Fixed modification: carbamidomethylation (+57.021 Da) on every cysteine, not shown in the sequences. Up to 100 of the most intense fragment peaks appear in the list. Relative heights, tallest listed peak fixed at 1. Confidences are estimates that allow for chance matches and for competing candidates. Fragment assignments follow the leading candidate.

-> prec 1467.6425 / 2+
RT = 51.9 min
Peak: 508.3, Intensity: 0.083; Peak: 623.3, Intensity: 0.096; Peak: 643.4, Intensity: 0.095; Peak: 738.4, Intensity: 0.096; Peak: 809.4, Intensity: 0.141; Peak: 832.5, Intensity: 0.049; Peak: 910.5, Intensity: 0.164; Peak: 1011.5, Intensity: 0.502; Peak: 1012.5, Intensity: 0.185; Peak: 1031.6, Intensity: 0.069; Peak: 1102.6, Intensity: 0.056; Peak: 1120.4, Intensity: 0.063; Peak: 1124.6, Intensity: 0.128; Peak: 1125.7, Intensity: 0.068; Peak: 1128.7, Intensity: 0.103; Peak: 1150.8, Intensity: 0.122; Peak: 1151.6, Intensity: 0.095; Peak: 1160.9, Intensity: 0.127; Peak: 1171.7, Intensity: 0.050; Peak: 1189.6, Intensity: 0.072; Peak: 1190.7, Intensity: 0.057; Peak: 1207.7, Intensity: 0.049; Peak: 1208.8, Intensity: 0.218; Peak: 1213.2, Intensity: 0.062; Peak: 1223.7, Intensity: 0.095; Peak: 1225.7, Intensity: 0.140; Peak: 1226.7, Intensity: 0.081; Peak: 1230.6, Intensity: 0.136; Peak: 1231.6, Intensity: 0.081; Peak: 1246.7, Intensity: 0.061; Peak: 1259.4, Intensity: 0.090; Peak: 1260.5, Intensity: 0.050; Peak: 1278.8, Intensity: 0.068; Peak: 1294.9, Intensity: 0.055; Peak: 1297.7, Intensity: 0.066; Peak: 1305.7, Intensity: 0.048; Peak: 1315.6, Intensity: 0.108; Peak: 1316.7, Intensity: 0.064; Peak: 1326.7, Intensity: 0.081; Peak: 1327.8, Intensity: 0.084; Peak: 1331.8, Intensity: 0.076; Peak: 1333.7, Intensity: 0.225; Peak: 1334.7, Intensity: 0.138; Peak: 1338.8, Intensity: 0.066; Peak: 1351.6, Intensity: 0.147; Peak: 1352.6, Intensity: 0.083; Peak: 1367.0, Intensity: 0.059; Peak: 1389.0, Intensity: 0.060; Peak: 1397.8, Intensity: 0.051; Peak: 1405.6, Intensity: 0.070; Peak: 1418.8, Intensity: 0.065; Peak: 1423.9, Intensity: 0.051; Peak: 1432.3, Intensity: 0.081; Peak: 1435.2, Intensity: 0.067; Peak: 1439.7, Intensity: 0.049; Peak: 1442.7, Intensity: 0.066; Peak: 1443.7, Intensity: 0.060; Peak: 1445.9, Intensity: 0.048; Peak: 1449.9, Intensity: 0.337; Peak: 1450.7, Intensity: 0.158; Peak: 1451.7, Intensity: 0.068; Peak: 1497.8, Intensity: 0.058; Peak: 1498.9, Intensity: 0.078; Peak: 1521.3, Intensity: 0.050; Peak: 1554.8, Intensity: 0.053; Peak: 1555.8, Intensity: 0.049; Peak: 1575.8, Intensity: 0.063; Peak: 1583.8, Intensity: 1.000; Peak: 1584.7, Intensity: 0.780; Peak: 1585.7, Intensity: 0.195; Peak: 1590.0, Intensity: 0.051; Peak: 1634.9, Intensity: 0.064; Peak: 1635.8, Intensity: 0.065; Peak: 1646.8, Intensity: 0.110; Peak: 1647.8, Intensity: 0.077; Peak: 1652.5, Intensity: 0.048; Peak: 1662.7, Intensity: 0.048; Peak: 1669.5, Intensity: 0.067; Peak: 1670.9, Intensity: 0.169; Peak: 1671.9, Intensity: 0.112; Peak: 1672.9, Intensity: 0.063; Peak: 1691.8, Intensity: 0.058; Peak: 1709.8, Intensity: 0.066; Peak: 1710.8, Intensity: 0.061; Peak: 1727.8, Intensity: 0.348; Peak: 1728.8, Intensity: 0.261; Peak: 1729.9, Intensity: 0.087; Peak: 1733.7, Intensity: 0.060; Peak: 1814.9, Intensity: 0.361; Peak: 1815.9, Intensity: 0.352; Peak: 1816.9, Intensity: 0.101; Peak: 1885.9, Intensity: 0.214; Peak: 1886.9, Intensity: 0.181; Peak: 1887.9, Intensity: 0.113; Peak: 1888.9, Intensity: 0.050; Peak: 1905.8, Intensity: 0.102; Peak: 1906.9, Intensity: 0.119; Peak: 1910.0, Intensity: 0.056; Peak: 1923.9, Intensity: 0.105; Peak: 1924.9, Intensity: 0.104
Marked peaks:
m/z 508.3: y3
m/z 623.3: y4
m/z 738.4: y5
m/z 809.4: y6
m/z 910.5: y7
m/z 1011.5: y8
m/z 1012.5: y8+i
m/z 1031.6: b10-H2O
m/z 1102.6: b11-H2O
m/z 1120.4: b11
m/z 1124.6: y9
m/z 1125.7: y9+i
m/z 1128.7: y20(2+)
m/z 1189.6: b12-H2O
m/z 1190.7: b12-H2O+i
m/z 1208.8: y21(2+)
m/z 1225.7: y10
m/z 1226.7: y10+i
m/z 1246.7: b13-H2O
m/z 1259.4: y22(2+)
m/z 1326.7: y11
m/z 1327.8: y11+i
m/z 1333.7: b14-H2O
m/z 1334.7: b14-H2O+i
m/z 1351.6: b14
m/z 1352.6: b14+i
m/z 1583.8: y13
m/z 1584.7: y13+i
m/z 1670.9: y14
m/z 1671.9: y14+i
m/z 1691.8: b17-H2O
m/z 1727.8: y15
m/z 1728.8: y15+i
m/z 1814.9: y16
m/z 1815.9: y16+i
m/z 1885.9: y17
m/z 1886.9: y17+i
m/z 1905.8: b19-H2O
m/z 1906.9: b19-H2O+i
m/z 1923.9: b19
m/z 1924.9: b19+i
Proposed sequence: GTTSATCPICASGSPCTTITTADDFWR
Estimated probability: 99%
Other contenders: n/a
Chemical formula: C121H188N34O45S3 | Matched intensity: 62% | Cleavages seen: 17 of 26 | Protein match: Pherophorin domain-containing protein (CHLRE_16g680790v5, A0A2K3CVY6) | Species: Chlamydomonas reinhardtii | Residues whose order the peaks leave open: G1-A5, P8-C10, P15-C16, F25-R27

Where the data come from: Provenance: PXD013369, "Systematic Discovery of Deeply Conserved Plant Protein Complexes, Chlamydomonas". The sample comes from Chlamydomonas reinhardtii. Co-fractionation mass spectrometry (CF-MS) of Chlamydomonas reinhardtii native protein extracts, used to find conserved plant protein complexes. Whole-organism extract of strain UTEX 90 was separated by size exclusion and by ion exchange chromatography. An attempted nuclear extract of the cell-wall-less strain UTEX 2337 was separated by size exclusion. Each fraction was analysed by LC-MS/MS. Experimental condition: run type: fraction series; material: whole cells; fraction: 50. Digestion: trypsin. Ions fragmented via CID. MS2 resolution: low (0.5 m/z tolerance).